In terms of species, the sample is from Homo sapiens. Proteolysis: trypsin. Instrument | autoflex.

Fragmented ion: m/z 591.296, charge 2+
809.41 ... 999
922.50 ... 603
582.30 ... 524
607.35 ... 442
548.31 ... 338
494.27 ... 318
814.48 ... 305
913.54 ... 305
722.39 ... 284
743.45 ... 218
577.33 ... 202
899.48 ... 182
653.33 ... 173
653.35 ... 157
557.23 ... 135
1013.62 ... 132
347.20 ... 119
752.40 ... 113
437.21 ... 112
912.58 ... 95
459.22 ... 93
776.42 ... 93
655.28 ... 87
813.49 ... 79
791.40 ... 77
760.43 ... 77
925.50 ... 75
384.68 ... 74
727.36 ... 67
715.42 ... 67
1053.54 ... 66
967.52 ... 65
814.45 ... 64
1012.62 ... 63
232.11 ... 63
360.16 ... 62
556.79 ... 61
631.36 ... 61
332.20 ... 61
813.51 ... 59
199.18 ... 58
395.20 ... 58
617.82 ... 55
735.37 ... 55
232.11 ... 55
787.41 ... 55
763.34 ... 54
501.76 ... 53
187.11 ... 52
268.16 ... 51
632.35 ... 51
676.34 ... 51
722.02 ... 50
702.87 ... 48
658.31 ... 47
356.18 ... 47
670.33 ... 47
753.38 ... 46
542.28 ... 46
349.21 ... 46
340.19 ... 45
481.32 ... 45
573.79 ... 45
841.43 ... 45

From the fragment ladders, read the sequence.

The precursor appears at m/z 591.296 with charge 2+; its neutral mass is 1180.577 Da.

The y series goes from the C-terminus, and its starting value is water plus a proton (19.018):
y 347.20: +328.18 = a gap of unknown composition
y 494.27: +147.07 = F
y 607.35: +113.08 = L/I
y 722.39: +115.04 = D
y 809.41: +87.02 = S
y 922.50: +113.09 = L/I
y 1053.54: +131.04 = M
From the last y ion to the whole peptide (MH+): 128.04 = Q

From these steps alone: QMLSDLF[328.18]. Mass does not tell L from I, so L stands for either.

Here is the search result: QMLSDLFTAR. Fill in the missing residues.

328.18 = TAR (calculated 328.186)
Calculated mass 1180.591 Da; observed 1180.577 Da.

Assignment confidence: very strong
Peak annotations: 232.11 = a2; 347.20 = y3; 494.27 = y4; 557.23 = b5-H2O; 582.30 = prec-H2O 2+; 607.35 = y5; 670.33 = b6-H2O; 722.39 = y6; 791.40 = y7-H2O; 809.41 = y7; 922.50 = y8; 1053.54 = y9